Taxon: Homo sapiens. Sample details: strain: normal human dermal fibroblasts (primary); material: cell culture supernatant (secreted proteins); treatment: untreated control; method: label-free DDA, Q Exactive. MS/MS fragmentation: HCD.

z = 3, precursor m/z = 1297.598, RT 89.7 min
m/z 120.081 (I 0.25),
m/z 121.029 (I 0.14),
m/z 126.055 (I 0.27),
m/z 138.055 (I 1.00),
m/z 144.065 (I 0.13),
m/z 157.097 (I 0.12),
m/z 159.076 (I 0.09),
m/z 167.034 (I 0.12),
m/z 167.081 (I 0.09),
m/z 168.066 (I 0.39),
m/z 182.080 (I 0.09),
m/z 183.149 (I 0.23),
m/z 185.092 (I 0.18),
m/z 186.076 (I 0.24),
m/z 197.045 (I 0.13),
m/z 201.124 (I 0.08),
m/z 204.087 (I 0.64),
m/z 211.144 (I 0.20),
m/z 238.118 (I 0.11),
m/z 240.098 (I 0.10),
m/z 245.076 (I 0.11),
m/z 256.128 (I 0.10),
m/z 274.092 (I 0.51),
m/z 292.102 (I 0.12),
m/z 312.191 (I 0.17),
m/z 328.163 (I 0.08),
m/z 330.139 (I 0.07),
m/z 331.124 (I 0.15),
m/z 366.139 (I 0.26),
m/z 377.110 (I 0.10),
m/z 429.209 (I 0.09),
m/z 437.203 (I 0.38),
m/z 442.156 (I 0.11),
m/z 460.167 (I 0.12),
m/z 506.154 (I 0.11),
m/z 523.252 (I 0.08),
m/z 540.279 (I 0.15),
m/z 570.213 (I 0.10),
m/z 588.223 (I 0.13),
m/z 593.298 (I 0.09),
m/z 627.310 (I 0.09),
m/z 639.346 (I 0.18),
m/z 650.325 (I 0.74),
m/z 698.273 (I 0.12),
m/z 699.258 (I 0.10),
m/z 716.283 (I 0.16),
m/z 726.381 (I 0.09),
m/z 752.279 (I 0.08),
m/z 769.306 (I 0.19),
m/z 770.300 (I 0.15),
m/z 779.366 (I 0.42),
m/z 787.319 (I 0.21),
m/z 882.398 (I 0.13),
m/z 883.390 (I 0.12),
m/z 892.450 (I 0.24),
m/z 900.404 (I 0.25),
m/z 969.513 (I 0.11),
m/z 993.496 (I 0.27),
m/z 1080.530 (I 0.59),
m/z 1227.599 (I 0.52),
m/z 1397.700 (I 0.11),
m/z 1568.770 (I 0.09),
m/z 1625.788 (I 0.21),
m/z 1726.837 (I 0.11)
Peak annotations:
182.080: y1
437.203: y4
593.298: y5
650.325: y6
779.366: y7
892.450: y8
993.496: y9
1080.530: y10
1227.599: y11
1397.700: y13
1568.770: y15
1625.788: y16
1726.837: y17
159.076: b2
331.124: b4
460.167: b5
588.223: b6
716.283: b7
787.319: b8
900.404: b9
442.156: b5-H2O
570.213: b6-H2O
698.273: b7-H2O
699.258: b7-NH3
769.306: b8-H2O
770.300: b8-NH3
882.398: b9-H2O
157.097: int. SP-CO
167.081: int. SP-H2O
183.149: int. PL-CO
185.092: int. SP
201.124: int. IS
211.144: int. PL
238.118: int. PSA-H2O
245.076: int. DE
256.128: int. PSA
312.191: int. PLT
328.163: int. QQA
330.139: int. TGGN
377.110: int. C(+57.02)TD
506.154: int. C(+57.02)TDE
540.279: int. PLTGGN
120.081: Imm-F
Hits:
1) TGGDEQQALC(+57.02)TDEFSDISPLTGGNVAFSTLEGRPSAY [near certain]
Monoisotopic mass: 3889.7589 Da
Matched intensity: 62%
Protein: Laminin subunit gamma-1 (LAMC1, P11047)
Residues: 196-232
Species: Homo sapiens
Observed mass: 3889.772 Da